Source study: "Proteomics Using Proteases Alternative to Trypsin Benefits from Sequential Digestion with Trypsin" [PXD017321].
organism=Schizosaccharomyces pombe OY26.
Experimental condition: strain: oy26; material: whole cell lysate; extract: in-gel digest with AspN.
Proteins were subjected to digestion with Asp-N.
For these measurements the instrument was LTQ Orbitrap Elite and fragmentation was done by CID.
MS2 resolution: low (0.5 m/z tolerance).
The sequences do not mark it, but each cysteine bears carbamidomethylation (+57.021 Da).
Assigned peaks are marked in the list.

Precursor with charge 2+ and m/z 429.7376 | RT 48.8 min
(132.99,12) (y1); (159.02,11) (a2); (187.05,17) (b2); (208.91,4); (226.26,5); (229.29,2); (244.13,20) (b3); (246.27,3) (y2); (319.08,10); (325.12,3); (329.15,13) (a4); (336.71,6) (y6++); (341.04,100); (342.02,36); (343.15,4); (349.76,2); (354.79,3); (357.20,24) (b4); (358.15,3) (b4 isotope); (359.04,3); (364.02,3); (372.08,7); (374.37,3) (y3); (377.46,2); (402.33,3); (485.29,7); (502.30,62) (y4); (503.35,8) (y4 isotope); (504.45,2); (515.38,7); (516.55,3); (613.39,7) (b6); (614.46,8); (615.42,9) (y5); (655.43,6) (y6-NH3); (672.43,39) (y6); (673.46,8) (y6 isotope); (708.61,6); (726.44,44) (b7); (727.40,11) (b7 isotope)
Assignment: DAGLKQLN (secure)
Mods: none
Calculated mass: 857.4607 Da
Explained intensity: 58%
Bonds covered: 6 of 7
From protein: Elongation factor 1-beta (tef5, O74173)
Species: Schizosaccharomyces pombe
Precursor neutral mass: 857.461 Da
Order not fixed by the main ion series: D1-A2